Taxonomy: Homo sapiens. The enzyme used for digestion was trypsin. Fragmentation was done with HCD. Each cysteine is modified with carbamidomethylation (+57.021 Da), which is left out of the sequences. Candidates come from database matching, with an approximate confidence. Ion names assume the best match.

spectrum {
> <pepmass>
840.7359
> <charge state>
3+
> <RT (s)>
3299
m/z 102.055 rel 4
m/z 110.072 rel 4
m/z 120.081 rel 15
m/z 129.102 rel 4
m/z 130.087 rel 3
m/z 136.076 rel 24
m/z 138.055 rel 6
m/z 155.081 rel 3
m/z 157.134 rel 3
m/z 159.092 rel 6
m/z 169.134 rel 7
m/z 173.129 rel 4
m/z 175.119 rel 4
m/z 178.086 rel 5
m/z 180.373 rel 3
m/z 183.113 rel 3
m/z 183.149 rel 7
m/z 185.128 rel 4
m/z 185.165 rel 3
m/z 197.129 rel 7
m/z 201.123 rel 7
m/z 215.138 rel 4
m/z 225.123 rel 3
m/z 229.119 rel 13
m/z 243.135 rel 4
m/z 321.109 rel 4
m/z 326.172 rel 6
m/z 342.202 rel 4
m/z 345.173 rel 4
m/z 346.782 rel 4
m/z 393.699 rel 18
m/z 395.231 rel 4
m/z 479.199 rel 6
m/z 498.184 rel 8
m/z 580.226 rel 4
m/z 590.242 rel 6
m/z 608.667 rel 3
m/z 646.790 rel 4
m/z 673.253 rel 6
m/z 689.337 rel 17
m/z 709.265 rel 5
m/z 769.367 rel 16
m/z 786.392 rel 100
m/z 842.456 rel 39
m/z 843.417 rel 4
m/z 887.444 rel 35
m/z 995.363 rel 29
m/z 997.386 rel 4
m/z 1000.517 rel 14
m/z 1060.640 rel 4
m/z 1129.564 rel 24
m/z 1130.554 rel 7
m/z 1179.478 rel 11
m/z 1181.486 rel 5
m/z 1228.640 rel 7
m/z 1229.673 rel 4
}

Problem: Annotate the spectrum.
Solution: 102.055 is imm(E), 136.076 is imm(Y), 157.134 is int. IA-CO, 173.129 is int. IS-CO, 175.119 is y1, 183.113 is int. IS-H2O, 185.128 is int. IA, 197.129 is int. IT-H2O, 201.123 is int. IS, 215.138 is int. IT, 225.123 is int. EI-H2O, 229.119 is int. DI, 243.135 is int. EI, 342.202 is int. LVE, 345.173 is y6(2+), 393.699 is y7(2+), 479.199 is y4, 580.226 is b5, 689.337 is y6, 709.265 is b6, 769.367 is y7-NH3, 786.392 is y7, 887.444 is y8, 995.363 is b9, 1000.517 is y9, 1129.564 is y10, 1179.478 is b11, 1228.640 is y11

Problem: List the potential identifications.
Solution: [+43.0058]-YNSATEGNDIALVEITPPISCGR - 0.99

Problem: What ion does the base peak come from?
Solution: The peak at m/z 786.392 belongs to y7, i.e. the last 7 residues (PPISCGR), charge 1+.

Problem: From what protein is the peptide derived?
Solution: Acrosin (ACR, P10323), residues 134 to 156.

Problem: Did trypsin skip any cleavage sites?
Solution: None were missed.